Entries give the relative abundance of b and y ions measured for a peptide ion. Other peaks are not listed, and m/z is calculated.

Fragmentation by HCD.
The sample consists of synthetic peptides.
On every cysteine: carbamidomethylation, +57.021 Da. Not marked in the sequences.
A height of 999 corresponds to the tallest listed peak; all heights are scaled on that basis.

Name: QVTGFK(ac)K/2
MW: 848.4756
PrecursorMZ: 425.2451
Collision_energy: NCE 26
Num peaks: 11
147.113 140 y1
228.134 100 b2
261.158 10 y4^2+
311.682 460 y5^2+
317.218 310 y2
329.182 20 b3
464.287 260 y3
521.308 659 y4
622.356 999 y5
703.377 20 b6
721.424 60 y6

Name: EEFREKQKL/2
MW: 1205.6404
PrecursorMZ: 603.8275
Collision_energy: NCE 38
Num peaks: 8
259.092 160 b2
260.197 579 y2
474.233 230 b7^2+
538.280 210 b8^2+
562.262 170 b4
691.305 190 b5
819.400 999 b6
947.458 789 b7

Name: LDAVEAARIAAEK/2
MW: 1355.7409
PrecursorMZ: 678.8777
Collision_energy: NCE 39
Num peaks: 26
147.113 210 y1
229.118 999 b2
276.155 70 y2
300.155 599 b3
347.193 80 y3
399.224 30 b4
415.248 10 y8^2+
418.230 60 y4
479.769 40 y9^2+
529.304 40 y10^2+
531.314 30 y5
541.304 20 b11^2+
564.822 70 y11^2+
622.336 50 y12^2+
687.415 40 y6
758.452 110 y7
826.442 50 b8
829.489 270 y8
939.526 20 b9
958.532 490 y9
1010.563 40 b10
1057.600 140 y10
1081.600 50 b11
1128.637 130 y11
1210.643 40 b12
1243.664 110 y12